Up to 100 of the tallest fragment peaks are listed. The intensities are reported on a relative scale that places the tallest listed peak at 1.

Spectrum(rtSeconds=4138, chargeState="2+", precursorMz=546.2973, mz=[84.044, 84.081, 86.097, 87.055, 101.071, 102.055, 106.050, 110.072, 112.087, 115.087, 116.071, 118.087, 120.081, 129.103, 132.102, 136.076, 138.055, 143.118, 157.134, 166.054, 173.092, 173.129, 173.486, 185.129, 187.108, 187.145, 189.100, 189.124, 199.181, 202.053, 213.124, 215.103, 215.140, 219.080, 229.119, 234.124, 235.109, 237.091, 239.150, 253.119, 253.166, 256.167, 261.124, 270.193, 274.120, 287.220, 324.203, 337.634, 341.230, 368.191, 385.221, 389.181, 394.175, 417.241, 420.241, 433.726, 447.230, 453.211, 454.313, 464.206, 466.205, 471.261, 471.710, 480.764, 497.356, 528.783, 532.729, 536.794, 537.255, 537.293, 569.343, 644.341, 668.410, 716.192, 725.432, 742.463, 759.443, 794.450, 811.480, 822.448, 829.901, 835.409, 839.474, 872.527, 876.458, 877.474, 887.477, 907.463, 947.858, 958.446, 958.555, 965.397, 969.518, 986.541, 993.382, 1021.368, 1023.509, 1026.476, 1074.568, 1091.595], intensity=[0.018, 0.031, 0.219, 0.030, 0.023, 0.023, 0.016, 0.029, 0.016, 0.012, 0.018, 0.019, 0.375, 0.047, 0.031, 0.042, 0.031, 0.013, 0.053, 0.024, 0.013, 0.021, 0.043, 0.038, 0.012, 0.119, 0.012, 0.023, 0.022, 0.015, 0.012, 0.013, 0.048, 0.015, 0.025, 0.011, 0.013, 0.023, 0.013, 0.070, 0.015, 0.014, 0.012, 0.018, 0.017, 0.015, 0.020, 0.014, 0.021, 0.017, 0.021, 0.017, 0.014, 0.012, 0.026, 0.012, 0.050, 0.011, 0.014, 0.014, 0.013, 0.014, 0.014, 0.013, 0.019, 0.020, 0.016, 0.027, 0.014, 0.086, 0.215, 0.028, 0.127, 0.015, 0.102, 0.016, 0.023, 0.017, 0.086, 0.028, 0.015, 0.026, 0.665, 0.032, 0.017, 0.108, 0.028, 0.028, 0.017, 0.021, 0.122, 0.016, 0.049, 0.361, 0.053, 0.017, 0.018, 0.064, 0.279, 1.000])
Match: ALRLDVGNFS (99%)
Mods: none | Theoretical neutral mass: 1090.5771 Da | Error: +2.7 ppm | Backbone bonds with an ion: 8 of 9 | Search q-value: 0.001 | Source protein: Small ribosomal subunit protein eS8 (RPS8, P62241) | Location: 57-66 | Stretches of unproven order: A1-L2
Annotated peaks: 106.05 [y1], 253.12 [y2], 907.46 [y8], 185.13 [b2], 341.23 [b3], 454.31 [b4], 569.34 [b5], 668.41 [b6], 725.43 [b7], 839.47 [b8], 420.24 [b8^2+], 986.54 [b9], 235.11 [y2-H2O], 324.20 [b3-NH3], 822.45 [b8-NH3], 969.52 [b9-NH3], 157.13 [a2], 811.48 [a8], 958.56 [a9], 537.29 [precursor-H2O^2+], 187.11 [internal DV-CO], 215.10 [internal DV], 229.12 [internal LD], 270.19 [internal LR], 385.22 [internal RLD], 86.10 [imm(L/I)], 87.06 [imm(N)], 112.09 [imm(R-NH3)], 120.08 [imm(F)]

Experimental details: Taxon: Homo sapiens. Sample details: run type: fraction series; strain: SK-N-MC expressing HLA-A*02:01; material: cells; health: Ewing sarcoma; treatment: untreated; extract: HLA class I peptides (bb7.2 immunoprecipitation); fraction: 3. Keep in mind that nobody digested this sample with a protease before measuring it. Acquisition was done on Orbitrap Fusion.